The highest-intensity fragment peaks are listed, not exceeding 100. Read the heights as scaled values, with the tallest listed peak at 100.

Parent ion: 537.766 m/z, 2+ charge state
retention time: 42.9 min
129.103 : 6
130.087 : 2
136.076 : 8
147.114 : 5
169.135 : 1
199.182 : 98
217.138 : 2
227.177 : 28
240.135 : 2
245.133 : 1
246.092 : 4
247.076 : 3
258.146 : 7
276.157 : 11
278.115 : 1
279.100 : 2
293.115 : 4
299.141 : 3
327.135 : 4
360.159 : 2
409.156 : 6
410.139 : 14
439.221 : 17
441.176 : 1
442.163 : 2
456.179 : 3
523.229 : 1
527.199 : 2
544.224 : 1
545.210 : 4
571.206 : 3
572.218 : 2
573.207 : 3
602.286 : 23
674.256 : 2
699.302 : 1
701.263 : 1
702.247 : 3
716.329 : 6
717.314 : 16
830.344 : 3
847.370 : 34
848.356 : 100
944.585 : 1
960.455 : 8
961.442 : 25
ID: IIMN[Deamidated]YYEK
Match confidence: 0.99
Also possible: none in contention
Modified residues: deamidation on N4
Organism: Homo sapiens
Neutral mass: 1073.517 Da
Order taken from the database: none
Peak annotations: y1-H2O at 129.103 | y1-NH3 at 130.087 | immonium Y at 136.076 | y1 at 147.114 | a2 at 199.182 | IM-CO internal at 217.138 | b2 at 227.177 | IM internal at 245.133 | MN[Deamidated] internal at 247.076 | y2-H2O at 258.146 | y2 at 276.157 | N[Deamidated]Y internal at 279.100 | YE internal at 293.115 | YY-CO internal at 299.141 | YY internal at 327.135 | IMN[Deamidated] internal at 360.159 | MN[Deamidated]Y internal at 410.139 | y3 at 439.221 | N[Deamidated]YY internal at 442.163 | YYE internal at 456.179 | IMN[Deamidated]Y internal at 523.229 | N[Deamidated]YYE internal at 571.206 | MN[Deamidated]YY internal at 573.207 | y4 at 602.286 | y5-H2O at 699.302 | y5 at 717.314 | y6-H2O at 830.344 | y6 at 848.356 | y7 at 961.442

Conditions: Taxon: Homo sapiens. Proteolysis: trypsin. Fragmentation by HCD.